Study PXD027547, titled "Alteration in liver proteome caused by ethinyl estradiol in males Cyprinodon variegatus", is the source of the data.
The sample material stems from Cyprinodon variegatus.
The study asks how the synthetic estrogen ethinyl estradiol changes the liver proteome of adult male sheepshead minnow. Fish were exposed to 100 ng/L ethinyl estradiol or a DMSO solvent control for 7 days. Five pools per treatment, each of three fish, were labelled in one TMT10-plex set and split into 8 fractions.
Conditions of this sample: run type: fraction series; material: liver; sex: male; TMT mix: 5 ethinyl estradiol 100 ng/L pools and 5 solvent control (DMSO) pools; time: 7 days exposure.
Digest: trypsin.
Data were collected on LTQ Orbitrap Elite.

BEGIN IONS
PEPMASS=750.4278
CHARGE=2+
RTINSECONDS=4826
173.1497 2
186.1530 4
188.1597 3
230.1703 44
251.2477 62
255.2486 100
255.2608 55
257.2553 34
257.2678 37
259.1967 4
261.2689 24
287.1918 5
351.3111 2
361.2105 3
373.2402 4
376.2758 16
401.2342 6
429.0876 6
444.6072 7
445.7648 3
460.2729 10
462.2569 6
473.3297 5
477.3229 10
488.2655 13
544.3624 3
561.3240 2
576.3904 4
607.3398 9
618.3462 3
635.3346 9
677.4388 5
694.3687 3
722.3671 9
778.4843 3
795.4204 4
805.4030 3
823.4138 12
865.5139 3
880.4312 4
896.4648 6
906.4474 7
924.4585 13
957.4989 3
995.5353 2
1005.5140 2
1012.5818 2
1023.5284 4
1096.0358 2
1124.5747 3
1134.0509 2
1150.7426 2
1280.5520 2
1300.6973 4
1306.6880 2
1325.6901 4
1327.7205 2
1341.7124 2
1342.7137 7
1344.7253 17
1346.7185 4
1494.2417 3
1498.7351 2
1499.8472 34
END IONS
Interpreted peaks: 376.2758 (y1 +K[+229.1629]) | 477.3229 (y2 +T) | 576.3904 (y3 +V) | 677.4388 (y4 +T) | 778.4843 (y5 +T) | 865.5139 (y6 +S) | 1012.5818 (y7 +F) | 607.3398 (y9 2+ +NS) | 287.1918 (b1 +[+229.1629]-G) | 401.2342 (b2 +N) | 488.2655 (b3 +S) | 635.3346 (b4 +F) | 722.3671 (b5 +S) | 823.4138 (b6 +T) | 924.4585 (b7 +T) | 1023.5284 (b8 +V) | 1124.5747 (b9 +T) | 805.4030 (b6-H2O) | 906.4474 (b7-H2O) | 1005.5140 (b8-H2O) | 259.1967 (a1) | 373.2402 (a2) | 460.2729 (a3) | 694.3687 (a5) | 795.4204 (a6) | 896.4648 (a7) | 995.5353 (a8) | 1499.8472 (precursor) | 230.1703 (cleaved tag)
Candidate sequences: {"[+229.1629]-GNSFSTTVTK[+229.1629]": "almost certain, 99%"}
Mods: a TMT 6/10/11-plex tag on the N-terminus and a TMT 6/10/11-plex tag on K10
Calculated mass: 1498.8397 Da
Precursor error: +0.9 ppm
Matched intensity: 37%
Bonds covered: 9 of 9
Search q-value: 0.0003
Observed mass: 1498.841 Da
Probably co-isolated: [+229.1629]-MTVGPAGNAPK[+229.1629] (2+, m/z 750.94): 462.2569 (b2) | 473.3297 (y2) | 544.3624 (y3) | 561.3240 (b3) | 618.3462 (b4) | 957.4989 (b8)